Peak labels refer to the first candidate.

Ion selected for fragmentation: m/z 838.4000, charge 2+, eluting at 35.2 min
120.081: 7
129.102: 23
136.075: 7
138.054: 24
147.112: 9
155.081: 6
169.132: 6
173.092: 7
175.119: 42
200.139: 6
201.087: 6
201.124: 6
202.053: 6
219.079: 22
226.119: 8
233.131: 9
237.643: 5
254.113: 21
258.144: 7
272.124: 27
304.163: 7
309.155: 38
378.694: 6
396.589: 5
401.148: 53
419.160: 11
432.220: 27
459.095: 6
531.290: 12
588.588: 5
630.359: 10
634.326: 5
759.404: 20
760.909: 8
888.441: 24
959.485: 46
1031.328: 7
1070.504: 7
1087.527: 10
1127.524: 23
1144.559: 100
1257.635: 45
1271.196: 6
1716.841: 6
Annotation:
1144.559,y(10)
401.148,b(4)-H2O
959.485,y(8)
1257.635,y(11)
175.119,y(1)
432.220,y(3)
272.124,b(3)
888.441,y(7)
219.079,int. AM(ox)
254.113,b(3)-H2O
759.404,y(6)
531.290,y(4)
419.160,b(4)
630.359,y(5)
1087.527,y(9)
304.163,y(2)
173.092,a(2)
1070.504,y(9)-NH3
201.087,b(2)
Call: EAAM(ox)LGQAEEVVQER
P(correct): 99%
Next best: n/a
Monoisotopic mass: 1674.7883 Da; Precursor mass error: -1.7 ppm; Cleavages seen: 13 of 14; From protein: T-complex protein 1 subunit alpha (TCP1, P17987); Residues: 341-355; Measured neutral mass: 1674.785 Da; Order not shown by the fragments: E1-A2

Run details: The analysed material came from Homo sapiens. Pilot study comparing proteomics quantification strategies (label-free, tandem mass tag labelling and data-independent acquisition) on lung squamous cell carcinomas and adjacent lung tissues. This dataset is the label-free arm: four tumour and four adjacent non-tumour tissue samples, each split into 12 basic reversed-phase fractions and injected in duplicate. Experimental condition: material: lung tissue; clinical group: adjacent non-tumor lung; method: label-free LC-MS/MS, Q Exactive, basic reversed-phase fractionation; fraction: bRPLC fraction 01. Fragmentation: HCD.